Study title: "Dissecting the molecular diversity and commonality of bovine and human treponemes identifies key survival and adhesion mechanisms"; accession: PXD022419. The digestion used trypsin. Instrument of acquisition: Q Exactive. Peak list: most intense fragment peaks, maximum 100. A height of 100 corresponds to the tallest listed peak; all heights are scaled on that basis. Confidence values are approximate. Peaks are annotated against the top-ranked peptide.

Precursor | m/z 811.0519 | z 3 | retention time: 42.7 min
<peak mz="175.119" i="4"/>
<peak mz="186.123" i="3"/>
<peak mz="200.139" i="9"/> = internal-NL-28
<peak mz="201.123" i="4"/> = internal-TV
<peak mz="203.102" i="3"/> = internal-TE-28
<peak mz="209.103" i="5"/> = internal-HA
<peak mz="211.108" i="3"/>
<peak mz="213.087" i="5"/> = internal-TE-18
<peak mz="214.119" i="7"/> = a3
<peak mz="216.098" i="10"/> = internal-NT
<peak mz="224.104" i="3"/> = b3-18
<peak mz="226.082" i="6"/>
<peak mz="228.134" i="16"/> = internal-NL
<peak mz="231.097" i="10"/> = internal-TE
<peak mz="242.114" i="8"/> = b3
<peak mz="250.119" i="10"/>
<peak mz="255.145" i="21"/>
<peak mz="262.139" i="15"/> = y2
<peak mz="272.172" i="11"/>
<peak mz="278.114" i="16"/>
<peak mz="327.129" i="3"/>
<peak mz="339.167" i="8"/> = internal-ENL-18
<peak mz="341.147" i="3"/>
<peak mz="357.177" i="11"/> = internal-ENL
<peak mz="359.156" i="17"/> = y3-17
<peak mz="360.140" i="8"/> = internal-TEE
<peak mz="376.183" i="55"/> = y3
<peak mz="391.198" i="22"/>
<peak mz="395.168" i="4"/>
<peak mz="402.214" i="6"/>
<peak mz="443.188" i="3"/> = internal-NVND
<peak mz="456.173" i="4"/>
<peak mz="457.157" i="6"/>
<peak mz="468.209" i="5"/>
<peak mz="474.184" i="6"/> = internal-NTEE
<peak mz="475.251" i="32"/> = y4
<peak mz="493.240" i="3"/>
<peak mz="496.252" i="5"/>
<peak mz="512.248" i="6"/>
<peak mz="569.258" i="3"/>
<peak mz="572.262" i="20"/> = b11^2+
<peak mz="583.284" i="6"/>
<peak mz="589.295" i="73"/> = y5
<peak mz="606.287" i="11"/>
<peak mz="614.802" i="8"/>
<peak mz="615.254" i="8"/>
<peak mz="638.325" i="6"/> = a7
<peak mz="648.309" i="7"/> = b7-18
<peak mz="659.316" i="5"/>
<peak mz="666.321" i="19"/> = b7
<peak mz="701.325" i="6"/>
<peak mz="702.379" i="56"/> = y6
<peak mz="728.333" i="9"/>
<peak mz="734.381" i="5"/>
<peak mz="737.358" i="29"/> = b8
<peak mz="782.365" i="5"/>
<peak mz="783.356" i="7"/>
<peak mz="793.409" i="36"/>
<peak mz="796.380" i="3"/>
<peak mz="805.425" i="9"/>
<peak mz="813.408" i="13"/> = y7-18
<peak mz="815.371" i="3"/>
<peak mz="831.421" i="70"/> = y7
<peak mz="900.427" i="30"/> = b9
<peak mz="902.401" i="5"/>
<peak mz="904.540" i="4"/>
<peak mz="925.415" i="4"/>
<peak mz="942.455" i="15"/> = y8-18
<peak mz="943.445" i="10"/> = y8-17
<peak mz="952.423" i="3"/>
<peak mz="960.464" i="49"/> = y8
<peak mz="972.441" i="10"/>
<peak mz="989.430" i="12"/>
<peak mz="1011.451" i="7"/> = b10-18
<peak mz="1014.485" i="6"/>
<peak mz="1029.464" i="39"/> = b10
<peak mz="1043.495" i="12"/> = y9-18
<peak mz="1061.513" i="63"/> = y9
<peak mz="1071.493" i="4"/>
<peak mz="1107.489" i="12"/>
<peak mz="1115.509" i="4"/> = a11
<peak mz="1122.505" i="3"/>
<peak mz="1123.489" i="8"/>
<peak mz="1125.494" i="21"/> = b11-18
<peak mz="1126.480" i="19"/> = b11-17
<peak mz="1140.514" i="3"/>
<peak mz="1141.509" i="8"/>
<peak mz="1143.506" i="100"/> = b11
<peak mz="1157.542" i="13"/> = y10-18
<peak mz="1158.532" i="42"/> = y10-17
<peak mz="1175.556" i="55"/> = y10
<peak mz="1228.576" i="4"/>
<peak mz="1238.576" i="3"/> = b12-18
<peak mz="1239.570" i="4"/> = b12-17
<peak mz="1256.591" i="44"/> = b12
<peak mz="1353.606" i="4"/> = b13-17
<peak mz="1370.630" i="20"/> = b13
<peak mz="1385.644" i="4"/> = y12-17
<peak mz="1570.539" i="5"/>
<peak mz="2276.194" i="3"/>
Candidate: GPSSTVHAYENLNTEEINVNDK
Estimated probability: 0.99
Modified residues: none | Molecular formula: C102H159N29O40 | Calculated mass: 2430.1299 Da | Matched intensity: 75% | Stretches of unproven order: G1-S3, S4-H7, D21-K22